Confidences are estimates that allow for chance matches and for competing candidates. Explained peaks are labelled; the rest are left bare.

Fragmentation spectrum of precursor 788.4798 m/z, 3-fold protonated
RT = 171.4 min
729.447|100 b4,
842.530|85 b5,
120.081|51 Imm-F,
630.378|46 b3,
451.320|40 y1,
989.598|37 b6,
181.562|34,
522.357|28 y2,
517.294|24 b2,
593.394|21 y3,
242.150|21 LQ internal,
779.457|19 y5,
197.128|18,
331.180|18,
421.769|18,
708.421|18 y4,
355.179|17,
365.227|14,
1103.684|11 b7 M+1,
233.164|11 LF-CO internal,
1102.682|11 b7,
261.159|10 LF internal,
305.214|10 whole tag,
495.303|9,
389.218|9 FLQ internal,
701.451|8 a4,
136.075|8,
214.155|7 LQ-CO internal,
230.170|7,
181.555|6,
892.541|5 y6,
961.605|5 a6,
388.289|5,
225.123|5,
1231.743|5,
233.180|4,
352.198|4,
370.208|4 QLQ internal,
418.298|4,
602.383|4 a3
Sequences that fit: {"(tmtpro)-PDLVLFLQLQLADAAK(tmtpro)": "99%"}
Chemical formula: C98[13C]14H185N21[15N]4O29; Monoisotopic mass: 2362.4121 Da; Backbone bonds with an ion: 12 of 15; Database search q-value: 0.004; Protein's organism: Homo sapiens

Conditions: The sample is from Homo sapiens. HEK293T lysate (10–20 µg) treated with compounds (50 µM, 1 h), DBIA probe labelling, SP3 one-pot digestion (Lys-C/trypsin), TMT 18-plex labelling, streptavidin enrichment of probe-labelled cysteine peptides, fractionation, Orbitrap Eclipse LC-MS/MS. Conditions of this sample: strain: HEK293T; material: cell lysate; extract: DBIA-labelled cysteine peptides, streptavidin enrichment. Protease: trypsin. Which instrument and fragmentation? Orbitrap Eclipse and HCD.